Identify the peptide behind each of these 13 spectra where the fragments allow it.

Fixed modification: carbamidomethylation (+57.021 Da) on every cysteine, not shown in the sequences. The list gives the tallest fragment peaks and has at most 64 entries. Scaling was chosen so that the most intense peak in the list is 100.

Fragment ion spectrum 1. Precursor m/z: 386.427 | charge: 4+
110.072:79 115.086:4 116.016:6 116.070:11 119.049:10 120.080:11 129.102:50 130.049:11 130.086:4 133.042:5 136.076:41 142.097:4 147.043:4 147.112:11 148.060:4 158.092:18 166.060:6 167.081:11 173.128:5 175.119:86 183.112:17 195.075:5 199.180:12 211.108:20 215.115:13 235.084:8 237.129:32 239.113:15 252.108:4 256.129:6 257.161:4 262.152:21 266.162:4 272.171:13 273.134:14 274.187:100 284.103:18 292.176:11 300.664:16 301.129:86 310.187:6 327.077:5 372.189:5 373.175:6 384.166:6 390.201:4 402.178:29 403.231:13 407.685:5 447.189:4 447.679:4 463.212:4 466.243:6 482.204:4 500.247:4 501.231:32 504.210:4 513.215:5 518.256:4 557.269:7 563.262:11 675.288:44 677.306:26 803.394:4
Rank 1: YHTVNNHNCEVR
Confidence: 0.99
Molecular formula: C63H95N23O21S | Calculated mass: 1541.6794 Da | Cleavages seen: 8 of 11 | Neutral mass: 1541.679 Da
Explained peaks:
110.072,H immonium
133.042,C(cam) immonium
136.076,Y immonium
158.092,y1-NH3
175.119,y1
239.113,internal-HT
252.108,internal-NH
257.161,y2-NH3
273.134,a2
274.187,y2
301.129,b2
384.166,b3-H2O
402.178,b3
403.231,y3
407.685,y6++
482.204,b8-NH3++
513.215,y8-NH3++
563.262,y4
677.306,y5

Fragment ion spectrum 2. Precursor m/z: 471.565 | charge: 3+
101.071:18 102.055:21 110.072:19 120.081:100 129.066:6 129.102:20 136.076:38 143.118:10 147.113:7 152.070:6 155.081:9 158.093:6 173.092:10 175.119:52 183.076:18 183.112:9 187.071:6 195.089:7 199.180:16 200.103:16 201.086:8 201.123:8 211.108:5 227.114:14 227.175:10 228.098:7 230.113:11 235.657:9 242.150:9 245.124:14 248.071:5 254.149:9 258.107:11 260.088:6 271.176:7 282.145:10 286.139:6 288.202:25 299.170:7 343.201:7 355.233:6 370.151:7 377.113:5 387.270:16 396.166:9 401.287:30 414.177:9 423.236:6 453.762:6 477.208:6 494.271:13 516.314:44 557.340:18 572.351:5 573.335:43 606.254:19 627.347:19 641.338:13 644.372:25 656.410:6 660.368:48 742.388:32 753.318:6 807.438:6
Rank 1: KTSCEFSGDILR
Confidence: 0.99
Molecular formula: C59H97N17O21S | Calculated mass: 1411.6766 Da | Cleavages seen: 8 of 11 | Neutral mass: 1411.673 Da
Explained peaks:
102.055,E immonium
120.081,F immonium
158.093,y1-NH3
175.119,y1
199.180,internal-IL-CO
227.175,internal-IL
248.071,internal-SC
260.088,internal-SGD
271.176,y2-NH3
286.139,internal-GDI
288.202,y2
299.170,b3-H2O
377.113,internal-SCE
401.287,y3
477.208,b4
516.314,y4
573.335,y5
606.254,b5
660.368,y6
753.318,b6
807.438,y7

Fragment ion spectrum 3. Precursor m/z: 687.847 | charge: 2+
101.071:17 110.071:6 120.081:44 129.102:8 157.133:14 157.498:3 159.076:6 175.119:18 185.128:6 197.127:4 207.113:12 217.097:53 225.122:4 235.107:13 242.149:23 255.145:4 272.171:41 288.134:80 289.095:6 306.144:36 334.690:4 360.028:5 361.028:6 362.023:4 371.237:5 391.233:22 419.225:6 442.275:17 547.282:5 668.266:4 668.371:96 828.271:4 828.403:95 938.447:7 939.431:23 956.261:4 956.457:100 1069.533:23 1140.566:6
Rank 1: FSAIQCPEAVPR
Confidence: 0.99
Molecular formula: C60H95N17O18S | Calculated mass: 1373.6762 Da | Cleavages seen: 9 of 11 | Neutral mass: 1373.679 Da
Explained peaks:
101.071,Q immonium
120.081,F immonium
157.133,internal-AI-CO
159.076,internal-SA
175.119,y1
185.128,internal-AI
197.127,internal-VP
207.113,a2
217.097,b2-H2O
235.107,b2
242.149,internal-IQ
255.145,y2-NH3
272.171,y2
288.134,b3-H2O
289.095,internal-QC
306.144,b3
334.690,y6++
371.237,y3
391.233,a4
419.225,b4
442.275,y4
547.282,b5
668.371,y6
828.403,y7
938.447,y8-H2O
939.431,y8-NH3
956.457,y8
1069.533,y9
1140.566,y10

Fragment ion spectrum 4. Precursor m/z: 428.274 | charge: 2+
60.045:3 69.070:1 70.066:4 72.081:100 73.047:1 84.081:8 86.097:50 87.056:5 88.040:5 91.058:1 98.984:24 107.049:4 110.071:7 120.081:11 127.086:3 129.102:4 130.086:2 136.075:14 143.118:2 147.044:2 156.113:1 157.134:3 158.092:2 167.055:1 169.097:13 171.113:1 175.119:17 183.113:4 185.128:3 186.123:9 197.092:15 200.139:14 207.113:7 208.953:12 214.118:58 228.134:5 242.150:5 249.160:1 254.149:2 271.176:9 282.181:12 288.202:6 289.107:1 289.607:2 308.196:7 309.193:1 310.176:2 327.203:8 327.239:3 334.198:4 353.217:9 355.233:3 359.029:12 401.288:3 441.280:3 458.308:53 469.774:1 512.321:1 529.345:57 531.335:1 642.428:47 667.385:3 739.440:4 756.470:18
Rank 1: NVLAK[Acetyl]LR
Confidence: 0.98
Molecular formula: C38H70N12O10 | Calculated mass: 854.5338 Da | Cleavages seen: 5 of 6 | Neutral mass: 854.533 Da
Explained peaks:
72.081,V immonium
86.097,L/I immonium
87.056,a1
143.118,K(ac) immonium
157.134,internal-LA-CO
158.092,y1-NH3
175.119,y1
185.128,internal-LA
186.123,a2
197.092,b2-NH3
214.118,b2
242.150,internal-AK[Acetyl]
271.176,y2-NH3
288.202,y2
309.193,b3-H2O
310.176,b3-NH3
327.203,b3
355.233,internal-LAK[Acetyl]
441.280,y3-NH3
458.308,y3
512.321,y4-NH3
529.345,y4
642.428,y5

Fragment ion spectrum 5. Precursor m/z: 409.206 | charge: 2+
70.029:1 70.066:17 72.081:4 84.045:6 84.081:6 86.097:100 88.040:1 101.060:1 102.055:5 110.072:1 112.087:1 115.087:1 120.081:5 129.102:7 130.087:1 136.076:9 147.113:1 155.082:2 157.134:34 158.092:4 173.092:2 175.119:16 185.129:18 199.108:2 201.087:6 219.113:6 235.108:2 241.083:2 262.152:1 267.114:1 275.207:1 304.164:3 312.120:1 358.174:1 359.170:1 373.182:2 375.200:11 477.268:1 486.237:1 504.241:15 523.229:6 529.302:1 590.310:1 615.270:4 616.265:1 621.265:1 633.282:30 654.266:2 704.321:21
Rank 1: LAEQ[Deamidated]AER
Confidence: 0.99
Molecular formula: C33H56N10O14 | Calculated mass: 816.3977 Da | Cleavages seen: 6 of 6 | Neutral mass: 816.397 Da
Explained peaks:
84.045,E-H2O immonium
86.097,L/I immonium
102.055,E immonium
112.087,R-NH3 immonium
157.134,a2
158.092,y1-NH3
173.092,internal-AE-CO
175.119,y1
185.129,b2
201.087,internal-AE
304.164,y2
358.174,y3-NH3
375.200,y3
486.237,y4-H2O
504.241,y4
615.270,y5-H2O
616.265,y5-H2O isotope
633.282,y5
704.321,y6

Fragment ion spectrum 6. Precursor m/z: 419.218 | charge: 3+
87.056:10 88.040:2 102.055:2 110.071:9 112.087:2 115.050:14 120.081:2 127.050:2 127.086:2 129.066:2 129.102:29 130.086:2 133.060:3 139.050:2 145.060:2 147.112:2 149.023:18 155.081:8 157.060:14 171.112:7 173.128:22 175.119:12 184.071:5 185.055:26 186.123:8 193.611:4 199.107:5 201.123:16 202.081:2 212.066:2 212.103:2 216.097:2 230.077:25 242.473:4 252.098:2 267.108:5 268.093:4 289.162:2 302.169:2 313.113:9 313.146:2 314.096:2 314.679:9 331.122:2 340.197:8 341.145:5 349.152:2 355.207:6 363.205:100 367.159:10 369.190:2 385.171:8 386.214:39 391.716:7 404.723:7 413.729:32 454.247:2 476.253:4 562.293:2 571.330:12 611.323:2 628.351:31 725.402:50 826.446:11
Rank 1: NN[Deamidated]TVTPGGKPNR
Confidence: 0.55
Other possibilities: N[Deamidated]NTVTPGGKPNR (confidence 0.40)
The site of the modification is ambiguous.
Neutral mass: 1254.632 Da
Explained peaks, assuming the first:
87.056,a1
112.087,R-NH3 immonium
115.050,internal-GG
127.086,internal-PG-CO
155.081,internal-PG
171.112,internal-TP-CO
173.128,internal-TV-CO
175.119,y1
186.123,internal-GK
193.611,y3++
199.107,internal-TP
201.123,internal-TV
202.081,a2
212.066,b2-H2O
212.103,internal-PN
230.077,b2
289.162,y2
302.169,internal-TVT
313.113,b3-H2O
313.146,internal-TPGG
314.096,b3-NH3
314.679,y6++
331.122,b3
340.197,internal-KPN
363.205,y7++
369.190,y3-NH3
386.214,y3
404.723,y8-H2O++
413.729,y8++
562.293,y11-H2O++
571.330,y5
611.323,y6-NH3
628.351,y6
725.402,y7
826.446,y8

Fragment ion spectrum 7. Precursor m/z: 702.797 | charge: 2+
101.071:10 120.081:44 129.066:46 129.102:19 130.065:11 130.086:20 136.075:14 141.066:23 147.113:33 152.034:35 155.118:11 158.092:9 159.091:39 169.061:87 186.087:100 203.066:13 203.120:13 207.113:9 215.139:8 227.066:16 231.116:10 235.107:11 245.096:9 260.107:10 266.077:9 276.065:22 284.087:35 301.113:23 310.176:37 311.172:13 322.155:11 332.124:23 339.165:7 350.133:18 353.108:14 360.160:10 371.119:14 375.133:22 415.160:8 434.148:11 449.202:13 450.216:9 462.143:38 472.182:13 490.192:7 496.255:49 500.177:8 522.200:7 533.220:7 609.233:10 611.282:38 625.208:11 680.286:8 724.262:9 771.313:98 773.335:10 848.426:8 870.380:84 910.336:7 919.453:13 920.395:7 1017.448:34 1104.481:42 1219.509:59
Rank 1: GQDSFVCDWYK
Confidence: 0.99
Molecular formula: C63H85N15O20S | Calculated mass: 1403.5816 Da | Cleavages seen: 9 of 10 | Neutral mass: 1403.579 Da
Explained peaks:
101.071,Q immonium
120.081,F immonium
129.102,y1-H2O
130.086,y1-NH3
136.075,Y immonium
147.113,y1
158.092,a2
159.091,W immonium
169.061,b2-NH3
186.087,b2
203.066,internal-DS
207.113,internal-SF-CO
235.107,internal-SF
260.107,internal-VC
276.065,internal-CD
284.087,b3-NH3
301.113,b3
310.176,y2
332.124,internal-DSF-H2O
350.133,internal-DSF
371.119,b4-NH3
375.133,internal-VCD
449.202,internal-DSFV
462.143,internal-CDW
496.255,y3
522.200,internal-FVCD
611.282,y4
625.208,internal-CDWY
771.313,y5
870.380,y6
1017.448,y7
1104.481,y8
1219.509,y9

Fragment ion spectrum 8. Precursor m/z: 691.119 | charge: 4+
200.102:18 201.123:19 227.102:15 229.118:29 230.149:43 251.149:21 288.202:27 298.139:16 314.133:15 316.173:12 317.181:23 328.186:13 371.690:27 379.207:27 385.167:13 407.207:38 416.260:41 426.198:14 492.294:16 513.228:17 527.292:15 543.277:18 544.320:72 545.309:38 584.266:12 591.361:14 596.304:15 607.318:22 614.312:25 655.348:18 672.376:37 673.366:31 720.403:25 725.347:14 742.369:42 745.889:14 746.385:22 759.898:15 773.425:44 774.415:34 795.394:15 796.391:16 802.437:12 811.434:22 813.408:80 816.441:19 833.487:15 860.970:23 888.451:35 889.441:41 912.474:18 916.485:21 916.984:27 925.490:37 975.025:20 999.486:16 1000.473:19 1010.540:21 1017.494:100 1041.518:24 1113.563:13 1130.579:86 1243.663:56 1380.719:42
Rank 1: TKSPEAQAVEVLQHLIQ[Deamidated]DTQQQIR
Confidence: 0.90
Other possibilities: TKSPEAQAVEVLQHLIQDTQ[Deamidated]QQIR (confidence 0.05)
The site of the modification is ambiguous.
Molecular formula: C118H197N35O41 | Calculated mass: 2760.4406 Da | Cleavages seen: 19 of 23 | Neutral mass: 2760.447 Da
Explained peaks, assuming the first:
200.102,internal-AQ
201.123,internal-VE-CO
227.102,internal-PE
229.118,internal-VE
230.149,b2
251.149,internal-HL
288.202,y2
298.139,internal-PEA
314.133,internal-SPE
317.181,b3
328.186,internal-VEV
371.690,b7++
379.207,internal-LQH
385.167,internal-SPEA
407.207,b8++
416.260,y3
426.198,internal-PEAQ
492.294,internal-LQHL
527.292,y4-NH3
543.277,b5
544.320,y4
596.304,b6-H2O
614.312,b6
655.348,y5-NH3
672.376,y5
725.347,b7-NH3
742.369,b7
745.889,y12-H2O++
746.385,y12-NH3++
759.898,b14++
773.425,y6
774.415,y6 isotope
795.394,b8-H2O
811.434,y13++
813.408,b8
816.441,b15++
860.970,y14++
888.451,y7
912.474,b9
916.485,y15-H2O++
916.984,y15-NH3++
925.490,y15++
975.025,y16++
999.486,y8-H2O
1000.473,y8-NH3
1010.540,y17++
1017.494,y8
1041.518,b10
1130.579,y9
1243.663,y10
1380.719,y11

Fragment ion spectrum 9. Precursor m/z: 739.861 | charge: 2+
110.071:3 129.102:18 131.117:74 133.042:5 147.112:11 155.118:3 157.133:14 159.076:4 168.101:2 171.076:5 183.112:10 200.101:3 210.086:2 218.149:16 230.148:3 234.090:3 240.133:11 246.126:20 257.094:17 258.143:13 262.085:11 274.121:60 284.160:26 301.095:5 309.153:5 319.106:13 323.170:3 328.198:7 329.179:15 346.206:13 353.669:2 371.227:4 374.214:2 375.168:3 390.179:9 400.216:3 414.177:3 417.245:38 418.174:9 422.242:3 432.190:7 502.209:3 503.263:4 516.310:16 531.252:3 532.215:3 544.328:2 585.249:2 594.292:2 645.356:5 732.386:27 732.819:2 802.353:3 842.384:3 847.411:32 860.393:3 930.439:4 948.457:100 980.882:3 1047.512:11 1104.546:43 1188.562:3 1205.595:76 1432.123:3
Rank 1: LCTGVTDSEVAQAK
Confidence: 0.99
Molecular formula: C60H103N17O24S | Calculated mass: 1477.7083 Da | Cleavages seen: 12 of 13 | Neutral mass: 1477.707 Da
Explained peaks:
129.102,y1-H2O
133.042,C(cam) immonium
147.112,y1
159.076,internal-TG
200.101,internal-AQ
218.149,y2
234.090,internal-CT-CO
240.133,internal-TGV-H2O
246.126,a2
258.143,internal-TGV
262.085,internal-CT
274.121,b2
301.095,internal-CTG-H2O
319.106,internal-CTG
328.198,y3-H2O
329.179,y3-NH3
346.206,y3
375.168,b3
400.216,y4-NH3
414.177,b4-H2O
417.245,y4
418.174,internal-CTGV
432.190,b4
503.263,a5
516.310,y5
531.252,b5
594.292,y12-H2O++
645.356,y6
732.386,y7
847.411,y8
930.439,y9-H2O
948.457,y9
1104.546,y11
1188.562,y12-NH3
1205.595,y12

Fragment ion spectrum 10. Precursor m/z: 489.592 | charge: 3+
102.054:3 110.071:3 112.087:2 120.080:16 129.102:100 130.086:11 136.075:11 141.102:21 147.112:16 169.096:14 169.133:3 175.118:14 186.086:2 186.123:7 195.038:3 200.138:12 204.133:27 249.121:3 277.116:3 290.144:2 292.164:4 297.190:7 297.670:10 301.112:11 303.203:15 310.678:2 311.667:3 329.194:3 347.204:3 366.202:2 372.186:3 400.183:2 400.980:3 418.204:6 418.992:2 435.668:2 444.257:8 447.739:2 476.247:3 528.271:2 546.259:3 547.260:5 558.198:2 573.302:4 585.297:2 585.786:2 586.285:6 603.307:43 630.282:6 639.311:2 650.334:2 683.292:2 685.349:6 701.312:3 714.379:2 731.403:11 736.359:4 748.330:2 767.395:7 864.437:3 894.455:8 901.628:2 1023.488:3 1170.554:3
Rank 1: PAKFEYKN[Deamidated]GQVGK
Confidence: 0.50
Other possibilities: PAKFEYKNGQ[Deamidated]VGK (confidence 0.50)
The site of the modification is ambiguous.
Neutral mass: 1465.754 Da
Explained peaks, assuming the first:
102.054,E immonium
120.080,F immonium
129.102,y1-H2O
130.086,y1-NH3
136.075,Y immonium
141.102,a2
147.112,y1
169.096,b2
186.086,internal-GQ
186.123,y2-H2O
200.138,internal-AK
204.133,y2
249.121,internal-FE-CO
277.116,internal-FE
292.164,internal-YK
297.190,b3
301.112,internal-N[Deamidated]GQ
303.203,y3
347.204,internal-AKF
366.202,y7++
400.183,internal-N[Deamidated]GQV
444.257,b4
447.739,y8++
476.247,internal-AKFE
573.302,b5
585.786,y10++
586.285,y6-NH3
603.307,y6
685.349,y12++
714.379,y7-NH3
731.403,y7
736.359,b6
864.437,b7
894.455,y8
1023.488,y9
1170.554,y10

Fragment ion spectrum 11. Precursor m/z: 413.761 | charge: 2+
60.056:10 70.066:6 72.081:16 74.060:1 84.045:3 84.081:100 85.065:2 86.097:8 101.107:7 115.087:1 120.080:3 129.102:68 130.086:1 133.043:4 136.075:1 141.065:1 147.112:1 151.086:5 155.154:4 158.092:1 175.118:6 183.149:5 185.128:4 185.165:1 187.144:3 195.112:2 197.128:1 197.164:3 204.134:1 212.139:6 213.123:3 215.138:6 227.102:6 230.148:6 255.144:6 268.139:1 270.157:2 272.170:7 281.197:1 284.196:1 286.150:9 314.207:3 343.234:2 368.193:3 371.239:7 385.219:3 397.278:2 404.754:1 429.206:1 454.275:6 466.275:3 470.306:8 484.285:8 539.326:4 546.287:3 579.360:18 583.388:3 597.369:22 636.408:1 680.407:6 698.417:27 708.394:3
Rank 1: KN[Deamidated]LVVPR
Confidence: 0.99
Molecular formula: C37H67N11O10 | Calculated mass: 825.5072 Da | Cleavages seen: 6 of 6 | Neutral mass: 825.507 Da
Explained peaks:
70.066,P immonium
72.081,V immonium
84.081,K-NH3 immonium
86.097,L/I immonium
101.107,a1
158.092,y1-NH3
175.118,y1
227.102,b2-NH3
255.144,y2-NH3
272.170,y2
371.239,y3
404.754,precursor-H2O++
470.306,y4
583.388,y5
698.417,y6

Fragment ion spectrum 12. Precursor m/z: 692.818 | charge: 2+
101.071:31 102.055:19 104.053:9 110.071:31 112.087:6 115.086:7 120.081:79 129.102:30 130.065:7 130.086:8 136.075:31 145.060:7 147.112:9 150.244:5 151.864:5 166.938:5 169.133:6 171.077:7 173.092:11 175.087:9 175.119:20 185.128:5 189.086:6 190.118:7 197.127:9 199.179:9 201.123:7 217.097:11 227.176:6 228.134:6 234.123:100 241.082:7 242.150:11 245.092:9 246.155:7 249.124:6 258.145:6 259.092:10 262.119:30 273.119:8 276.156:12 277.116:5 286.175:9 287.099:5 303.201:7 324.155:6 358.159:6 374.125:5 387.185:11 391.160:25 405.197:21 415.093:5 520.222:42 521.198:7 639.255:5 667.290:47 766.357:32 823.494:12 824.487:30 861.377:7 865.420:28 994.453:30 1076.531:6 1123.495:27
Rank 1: NFEEVVFN[Deamidated]EEK
Confidence: 0.99
Molecular formula: C62H89N13O23 | Calculated mass: 1383.6194 Da | Cleavages seen: 8 of 10 | Neutral mass: 1383.621 Da
Explained peaks:
102.055,E immonium
120.081,F immonium
129.102,y1-H2O
130.086,y1-NH3
147.112,y1
234.123,a2
241.082,internal-EE-H2O
245.092,b2-NH3
249.124,internal-FE-CO
258.145,y2-H2O
259.092,internal-EE
262.119,b2
276.156,y2
277.116,internal-FE
358.159,internal-EEV
374.125,b3-NH3
387.185,y3-H2O
391.160,b3
405.197,y3
667.290,y5
766.357,y6
865.420,b7
994.453,y8
1123.495,y9

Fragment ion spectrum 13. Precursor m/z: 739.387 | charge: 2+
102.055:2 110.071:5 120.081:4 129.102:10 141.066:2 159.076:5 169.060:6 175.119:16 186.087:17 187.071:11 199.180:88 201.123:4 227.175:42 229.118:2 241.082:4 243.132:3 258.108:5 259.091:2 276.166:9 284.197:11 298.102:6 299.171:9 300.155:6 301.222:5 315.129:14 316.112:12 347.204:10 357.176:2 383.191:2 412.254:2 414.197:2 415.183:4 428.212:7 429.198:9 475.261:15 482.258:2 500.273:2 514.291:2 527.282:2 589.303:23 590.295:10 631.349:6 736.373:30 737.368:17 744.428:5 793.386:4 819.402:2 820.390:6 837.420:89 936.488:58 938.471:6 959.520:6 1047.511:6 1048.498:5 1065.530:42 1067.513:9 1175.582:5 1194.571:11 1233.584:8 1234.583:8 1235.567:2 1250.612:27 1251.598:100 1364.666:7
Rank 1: ILGQ[Deamidated]EVTFNQATR
Confidence: 0.99
Molecular formula: C64H104N18O22 | Calculated mass: 1476.7573 Da | Cleavages seen: 12 of 12 | Neutral mass: 1476.759 Da
Explained peaks:
102.055,E immonium
120.081,F immonium
159.076,internal-GQ[Deamidated]-CO
175.119,y1
187.071,internal-GQ[Deamidated]
199.180,a2
201.123,internal-VT
227.175,b2
229.118,internal-EV
241.082,internal-Q[Deamidated]E-H2O
259.091,internal-Q[Deamidated]E
276.166,y2
284.197,b3
298.102,internal-GQ[Deamidated]E-H2O
300.155,internal-LGQ[Deamidated]
316.112,internal-GQ[Deamidated]E
347.204,y3
415.183,internal-GQ[Deamidated]EV
429.198,internal-LGQ[Deamidated]E
475.261,y4
589.303,y5
736.373,y6
737.368,y6 isotope
819.402,y7-H2O
820.390,y7-NH3
837.420,y7
936.488,y8
1047.511,y9-H2O
1048.498,y9-NH3
1065.530,y9
1194.571,y10
1233.584,y11-H2O
1234.583,y11-H2O isotope
1235.567,y11-H2O 2nd isotope
1251.598,y11
1364.666,y12

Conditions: The sample comes from Xenopus tropicalis. Uninjected control and mink1 CRISPR (crispant) embryos were collected at gastrula stages 10, 11.5 and 12 (stage 12 crispants split into phenotypic and normal-looking embryos) for proteomics to find mink1 targets, each sample analysed as an enriched fraction and its flow-through. The measurements were made on LTQ Orbitrap Elite.